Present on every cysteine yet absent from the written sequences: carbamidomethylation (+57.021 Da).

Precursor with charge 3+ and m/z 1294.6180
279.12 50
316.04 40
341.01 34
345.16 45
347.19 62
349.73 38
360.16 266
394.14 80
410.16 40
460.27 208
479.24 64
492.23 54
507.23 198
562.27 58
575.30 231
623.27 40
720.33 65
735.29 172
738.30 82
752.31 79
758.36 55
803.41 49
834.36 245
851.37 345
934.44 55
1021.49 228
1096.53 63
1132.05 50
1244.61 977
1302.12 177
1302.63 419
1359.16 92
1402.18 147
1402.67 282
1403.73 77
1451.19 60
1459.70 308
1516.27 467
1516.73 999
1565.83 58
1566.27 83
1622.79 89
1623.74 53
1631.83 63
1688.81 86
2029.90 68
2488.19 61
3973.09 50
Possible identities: {"LDMFMNVIDSLDPEATDVEDIDRLISMLDDLEAK": "90%"}
Molecular formula: C166H269N39O61S3; Calculated mass: 3880.8308 Da; Precursor error: +0.3 ppm; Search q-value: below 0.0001; Protein match: Uncharacterized protein YfjT (yfjT, O35041); Location: 19-52; Precursor neutral mass: 3880.832 Da
Fragment ions:
| m/z | ion |
|---|---|
| 347.19 | y3 |
| 460.27 | y4 |
| 575.30 | y5 |
| 803.41 | y7 |
| 934.44 | y8 |
| 1021.49 | y9 |
| 1403.73 | y12 |
| 2488.19 | y22 |
| 1244.61 | y22++ |
| 1302.12 | y23++ |
| 1402.18 | y25++ |
| 1459.70 | y26++ |
| 1622.79 | y29++ |
| 360.16 | b3 |
| 507.23 | b4 |
| 752.31 | b6 |
| 851.37 | b7 |
| 1451.19 | y26-NH3++ |
| 735.29 | b6-NH3 |
| 834.36 | b7-NH3 |
| 479.24 | a4 |
| 279.12 | internal-MF |
| 345.16 | internal-MNV |
| 394.14 | internal-DMF |
| 410.16 | internal-MFM |
| 492.23 | internal-FMNV |
| 1302.63 | y23++ isotope |
| 1402.67 | y25++ isotope |

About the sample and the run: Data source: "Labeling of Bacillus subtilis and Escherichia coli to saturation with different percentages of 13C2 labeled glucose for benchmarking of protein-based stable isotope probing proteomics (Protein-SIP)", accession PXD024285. The study's record names Escherichia coli and Bacillus subtilis subsp. subtilis 6051-HGW. Benchmark for protein-based stable isotope probing: Escherichia coli and Bacillus subtilis pure cultures were grown to saturation labeling with glucose in which 0 to 10% was replaced by single-carbon labeled 13C2 glucose (eight levels, triplicate cultures). Proteomes were measured to test algorithms estimating 13C content of peptides. Sample details: strain: ATCC 6051; material: cells; medium: Bacillus minimal medium with glucose; treatment: glucose-2-13C labeling; dose: 0% 13C2 glucose (natural abundance). Proteolytic enzyme: trypsin. The instrument in this experiment was Q Exactive Plus; ions were fragmented by HCD.